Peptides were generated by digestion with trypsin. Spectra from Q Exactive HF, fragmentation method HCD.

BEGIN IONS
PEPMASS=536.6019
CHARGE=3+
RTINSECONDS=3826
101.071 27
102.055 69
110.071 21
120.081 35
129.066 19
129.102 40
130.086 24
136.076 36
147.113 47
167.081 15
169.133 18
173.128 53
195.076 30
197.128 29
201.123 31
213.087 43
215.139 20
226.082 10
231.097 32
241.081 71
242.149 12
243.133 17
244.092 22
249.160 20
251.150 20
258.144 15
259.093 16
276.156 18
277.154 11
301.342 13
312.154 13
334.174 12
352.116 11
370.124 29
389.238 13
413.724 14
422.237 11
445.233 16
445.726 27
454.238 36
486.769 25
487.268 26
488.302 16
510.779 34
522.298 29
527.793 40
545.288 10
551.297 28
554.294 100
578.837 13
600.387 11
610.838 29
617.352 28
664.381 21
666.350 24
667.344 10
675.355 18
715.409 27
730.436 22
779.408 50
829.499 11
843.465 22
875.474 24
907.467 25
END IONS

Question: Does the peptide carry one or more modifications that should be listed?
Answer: Yes (oxidation on M11).

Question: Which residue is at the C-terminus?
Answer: That is lysine (K).

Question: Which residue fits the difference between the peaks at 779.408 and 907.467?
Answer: Peak-to-peak difference 128.059; matches glutamine (Q), residue mass 128.059.

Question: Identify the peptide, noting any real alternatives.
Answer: EEELSLQDITM[Oxidation]RK
Probability: 0.99

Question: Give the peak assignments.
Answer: 147.113 y1+; 551.297 y4+; 276.156 y4++; 664.381 y5+; 779.408 y6+; 907.467 y7+; 454.238 y7++; 510.779 y8++; 554.294 y9++; 610.838 y10++; 675.355 y11++; 259.093 b2+; 129.102 y1-H2O+; 130.086 y1-NH3+; 600.387 y5-CH4SO+; 715.409 y6-CH4SO+; 843.465 y7-CH4SO+; 422.237 y7-CH4SO++; 445.233 y7-H2O++; 445.726 y7-NH3++; 522.298 y9-CH4SO++; 545.288 y9-H2O++; 578.837 y10-CH4SO++; 666.350 y11-H2O++; 241.081 b2-H2O+; 370.124 b3-H2O+; 102.055 a1+; 231.097 a2+; 173.128 int LS-CO; 197.128 int IT-H2O; 201.123 int LS; 215.139 int IT; 242.149 int LQ; 243.133 int EL; 244.092 int QD; 101.071 immonium Q